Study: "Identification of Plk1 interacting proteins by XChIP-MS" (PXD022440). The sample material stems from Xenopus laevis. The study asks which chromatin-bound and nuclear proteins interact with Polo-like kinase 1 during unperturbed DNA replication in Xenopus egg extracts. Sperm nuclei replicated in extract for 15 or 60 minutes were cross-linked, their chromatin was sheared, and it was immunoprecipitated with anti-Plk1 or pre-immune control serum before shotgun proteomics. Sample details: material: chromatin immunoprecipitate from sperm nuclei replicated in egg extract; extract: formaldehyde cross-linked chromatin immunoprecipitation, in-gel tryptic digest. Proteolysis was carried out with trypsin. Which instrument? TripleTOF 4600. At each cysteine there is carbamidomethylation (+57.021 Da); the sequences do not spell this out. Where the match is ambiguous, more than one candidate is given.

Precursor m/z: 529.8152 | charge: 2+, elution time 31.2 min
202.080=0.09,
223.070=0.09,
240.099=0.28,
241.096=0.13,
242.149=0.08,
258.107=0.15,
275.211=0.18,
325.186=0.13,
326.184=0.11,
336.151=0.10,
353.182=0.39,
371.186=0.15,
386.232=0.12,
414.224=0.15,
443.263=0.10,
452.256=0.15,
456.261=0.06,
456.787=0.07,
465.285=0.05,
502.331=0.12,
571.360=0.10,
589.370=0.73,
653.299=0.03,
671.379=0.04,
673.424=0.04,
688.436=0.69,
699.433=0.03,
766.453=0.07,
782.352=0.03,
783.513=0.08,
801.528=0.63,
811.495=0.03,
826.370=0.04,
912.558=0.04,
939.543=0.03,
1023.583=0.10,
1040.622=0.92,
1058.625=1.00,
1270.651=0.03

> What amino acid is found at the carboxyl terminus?
Lysine (K)

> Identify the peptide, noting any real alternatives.
EQLVSNLKK
Estimated probability: 0.99
Alternative assignments: -

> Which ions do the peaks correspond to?
202.080 int. SN, 240.099 b2-H2O, 242.149 int. QL, 258.107 b2, 275.211 y2, 353.182 b3-H2O, 371.186 b3, 443.263 int. SNLK, 452.256 b4-H2O, 456.787 y8-NH3^2+, 465.285 y8^2+, 502.331 y4, 571.360 y5-H2O, 589.370 y5, 688.436 y6, 783.513 y7-H2O, 801.528 y7, 912.558 y8-NH3, 1058.625 p

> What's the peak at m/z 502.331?
The ion observed at m/z 502.331 is y4. It represents the last 4 residues (NLKK), charge 1+.

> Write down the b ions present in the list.
b2 and b3.

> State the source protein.
Aspartate aminotransferase (got2.L, Q7SZS3), residues 353 to 361; the same sequence is also encoded elsewhere (other genes: 2).